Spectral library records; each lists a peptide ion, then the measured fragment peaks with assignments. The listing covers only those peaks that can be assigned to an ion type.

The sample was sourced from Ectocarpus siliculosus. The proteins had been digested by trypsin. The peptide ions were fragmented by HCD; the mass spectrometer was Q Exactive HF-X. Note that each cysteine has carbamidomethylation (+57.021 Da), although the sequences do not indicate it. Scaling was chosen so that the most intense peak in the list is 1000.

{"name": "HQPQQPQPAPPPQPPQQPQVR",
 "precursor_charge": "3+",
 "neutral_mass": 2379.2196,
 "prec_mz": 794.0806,
 "peak_mz": [169.097,175.119,195.113,198.123,226.118,249.097,266.124,310.150,323.172,354.177,358.676,394.208,420.224,422.705,426.739,451.228,471.231,475.264,491.234,499.298,506.750,555.282,579.290,587.818,603.807,619.294,636.346,676.359,684.873,716.346,813.404,844.404,852.464,932.489,941.462,949.521,984.501,995.472,1012.496,1060.544,1077.566,1174.635,1271.685,1368.737,1431.718],
 "rel": [30,83,58,39,283,20,87,18,106,132,20,70,259,59,42,33,39,440,63,54,42,28,75,115,21,309,638,31,1000,19,28,231,116,18,24,580,116,67,733,23,33,321,183,226,80],
 "assignment": ["internal-PA","y1","internal-PP","internal-QP-CO","internal-QP","b2-NH3","b2","b5++","internal-PQP","internal-QPQ","b6++","internal-PQPA","internal-PPPQ","b7++","y7++","internal-PQQP","b8++","y8++","b4","y4","b9++","b10++","internal-PQQPQ","y10++","b11++","b5","y11++","y12-NH3++","y12++","b6","b15++","b7","y7","y8-NH3","b8","y8","a9","b9-NH3","b9","y9-NH3","y9","y10","y11","y12","b13"]}
Est. probability: 0.99